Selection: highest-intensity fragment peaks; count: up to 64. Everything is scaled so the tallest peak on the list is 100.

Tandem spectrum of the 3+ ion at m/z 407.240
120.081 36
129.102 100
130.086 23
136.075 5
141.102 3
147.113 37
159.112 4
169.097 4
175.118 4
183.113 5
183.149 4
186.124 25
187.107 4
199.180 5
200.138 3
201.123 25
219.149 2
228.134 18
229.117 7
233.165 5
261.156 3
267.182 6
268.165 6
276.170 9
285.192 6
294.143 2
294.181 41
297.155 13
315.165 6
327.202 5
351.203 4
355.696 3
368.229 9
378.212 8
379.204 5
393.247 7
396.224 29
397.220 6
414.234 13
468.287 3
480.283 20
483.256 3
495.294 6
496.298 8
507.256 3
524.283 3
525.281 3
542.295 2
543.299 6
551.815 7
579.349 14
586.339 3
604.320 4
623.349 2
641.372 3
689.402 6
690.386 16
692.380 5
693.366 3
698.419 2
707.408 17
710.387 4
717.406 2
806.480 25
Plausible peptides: {"VEGKVQVSVFK": "99%"}
Formula: C56H94N14O16
Calculated monoisotopic mass: 1218.6972 Da
Matched intensity: 80%
Backbone bonds with an ion: 8 of 10
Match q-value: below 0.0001
Measured neutral mass: 1218.698 Da
Assigned peaks:
120.081,immonium F
129.102,y1-H2O
130.086,y1-NH3
147.113,y1
159.112,int(VS-CO)
169.097,int(VS-H2O)
186.124,int(GK)
187.107,int(VS)
200.138,int(VQ-CO)
201.123,a2
228.134,int(VQ)
229.117,b2
276.170,y2-H2O
285.192,int(GKV)
294.181,y2
297.155,int(EGK-H2O)
315.165,int(EGK)
327.202,int(VQV)
393.247,y3
396.224,b4-H2O
414.234,b4
480.283,y4
495.294,b5-H2O
496.298,y9^2
551.815,y10-H2O^2
579.349,y5
623.349,b6-H2O
641.372,b6
689.402,y6-H2O
690.386,y6-NH3
707.408,y6
806.480,y7

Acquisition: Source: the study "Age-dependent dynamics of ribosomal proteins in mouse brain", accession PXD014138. Species of origin: Mus musculus. Sample conditions: strain: CD-1 IGS. The peptides result from digestion with trypsin. Mass spectrometer used: Orbitrap Fusion.